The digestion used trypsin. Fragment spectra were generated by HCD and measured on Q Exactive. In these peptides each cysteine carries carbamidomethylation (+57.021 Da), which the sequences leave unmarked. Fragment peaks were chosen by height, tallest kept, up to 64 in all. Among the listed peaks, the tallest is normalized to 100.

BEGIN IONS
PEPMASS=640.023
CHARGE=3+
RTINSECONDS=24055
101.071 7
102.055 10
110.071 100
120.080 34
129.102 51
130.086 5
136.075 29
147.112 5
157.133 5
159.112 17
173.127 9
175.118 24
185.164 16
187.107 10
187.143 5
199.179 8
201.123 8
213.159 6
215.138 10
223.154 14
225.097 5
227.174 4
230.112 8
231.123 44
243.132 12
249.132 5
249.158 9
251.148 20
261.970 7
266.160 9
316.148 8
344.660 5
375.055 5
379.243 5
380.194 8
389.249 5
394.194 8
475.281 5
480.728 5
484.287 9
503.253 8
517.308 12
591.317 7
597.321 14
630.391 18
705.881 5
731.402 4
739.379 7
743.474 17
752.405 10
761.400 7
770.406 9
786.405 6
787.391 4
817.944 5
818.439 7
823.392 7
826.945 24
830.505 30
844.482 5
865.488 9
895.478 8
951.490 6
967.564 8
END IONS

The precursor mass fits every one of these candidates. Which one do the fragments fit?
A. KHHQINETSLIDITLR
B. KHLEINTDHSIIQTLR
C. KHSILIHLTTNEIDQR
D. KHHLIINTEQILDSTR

B, namely KHLEINTDHSIIQTLR. Tally of matched b and y ions: 5 for A, 15 for B, 4 for C and 5 for D.

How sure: 0.99
Annotation: imm(Q) 101.07, imm(E) 102.06, imm(H) 110.07, y(1) 175.12, b(2)-NH3 249.13, b(2) 266.16, b(3) 379.24, y(3) 389.25, y(8)-H2O²⁺ 475.28, y(8)²⁺ 484.29, y(4) 517.31, y(15)³⁺ 597.32, y(5) 630.39, y(12)²⁺ 705.88, y(6) 743.47, y(13)-H2O²⁺ 761.40, y(13)²⁺ 770.41, y(14)-H2O²⁺ 817.94, y(14)-H2O²⁺ isotope 818.44, y(14)²⁺ 826.95, y(7) 830.51, y(15)²⁺ 895.48, b(8) 951.49, y(8) 967.56